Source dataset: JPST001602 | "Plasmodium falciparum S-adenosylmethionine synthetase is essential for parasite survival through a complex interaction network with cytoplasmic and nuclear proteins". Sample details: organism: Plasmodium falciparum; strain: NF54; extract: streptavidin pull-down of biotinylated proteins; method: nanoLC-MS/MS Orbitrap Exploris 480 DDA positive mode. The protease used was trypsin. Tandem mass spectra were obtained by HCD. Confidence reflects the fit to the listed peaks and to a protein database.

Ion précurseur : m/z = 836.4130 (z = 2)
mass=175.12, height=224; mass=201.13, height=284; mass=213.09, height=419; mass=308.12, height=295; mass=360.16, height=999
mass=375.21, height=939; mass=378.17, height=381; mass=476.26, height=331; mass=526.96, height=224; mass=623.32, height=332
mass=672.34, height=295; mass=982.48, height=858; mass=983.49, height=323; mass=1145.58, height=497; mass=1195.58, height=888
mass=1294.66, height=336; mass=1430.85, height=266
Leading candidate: ETFVNVIDMFTPMK
Assignment confidence: 0.90
Modifications: none; Molecular formula: C76H118N16O22S2; Monoisotopic mass: 1670.8048 Da; Precursor error: +4.0 ppm; Bond coverage: 6 of 13; Measured neutral mass: 1670.811 Da
Peak annotations:
mz,ion
375.21,y3
476.26,y4
623.32,y5
982.48,y8
1195.58,y10
1294.66,y11
378.17,b3
213.09,b2-H2O
360.16,b3-H2O
672.34,b6-H2O